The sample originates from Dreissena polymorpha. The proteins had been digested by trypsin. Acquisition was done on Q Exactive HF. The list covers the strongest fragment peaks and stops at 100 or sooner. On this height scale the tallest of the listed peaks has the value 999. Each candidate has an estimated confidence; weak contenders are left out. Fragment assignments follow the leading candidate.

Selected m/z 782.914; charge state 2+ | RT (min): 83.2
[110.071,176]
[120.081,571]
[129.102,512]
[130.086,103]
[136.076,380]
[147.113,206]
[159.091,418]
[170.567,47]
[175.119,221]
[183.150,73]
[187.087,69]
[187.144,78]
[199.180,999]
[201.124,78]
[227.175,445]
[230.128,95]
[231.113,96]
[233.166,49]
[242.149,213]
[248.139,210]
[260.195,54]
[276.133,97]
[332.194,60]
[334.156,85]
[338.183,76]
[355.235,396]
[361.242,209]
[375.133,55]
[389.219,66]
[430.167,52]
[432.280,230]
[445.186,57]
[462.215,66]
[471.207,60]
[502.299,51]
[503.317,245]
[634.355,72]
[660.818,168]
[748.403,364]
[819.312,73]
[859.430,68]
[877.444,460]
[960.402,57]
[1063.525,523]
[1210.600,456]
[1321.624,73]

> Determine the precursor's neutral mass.
It is 1563.813 Da, since (m/z − 1.00728) × 2 gives that value.

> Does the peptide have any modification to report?
Nope.

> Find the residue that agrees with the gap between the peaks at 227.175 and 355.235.
The residue matching the gap of 128.060 is glutamine (Q), residue mass 128.059.

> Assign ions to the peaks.
147.113: y1 +K; 260.195: y2 +L; 361.242: y3 +T; 432.280: y4 +A; 503.317: y5 +A; 634.355: y6 +M; 748.403: y7 +N; 877.444: y8 +E; 1063.525: y9 +W; 1210.600: y10 +F; 227.175: b2 +II; 355.235: b3 +Q; 502.299: b4 +F; 129.102: y1-H2O; 130.086: y1-NH3; 859.430: y8-H2O; 1321.624: y11-NH3; 660.818: y11-H2O 2+; 199.180: a2; 242.149: IQ internal; 248.139: QF-CO internal; 276.133: QF internal; 334.156: FW internal; 375.133: ENM internal; 389.219: IQF internal; 462.215: QFW internal; 120.081: immonium F; 159.091: immonium W

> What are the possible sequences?
1) IIQFWENMAATLK (firm, 99%)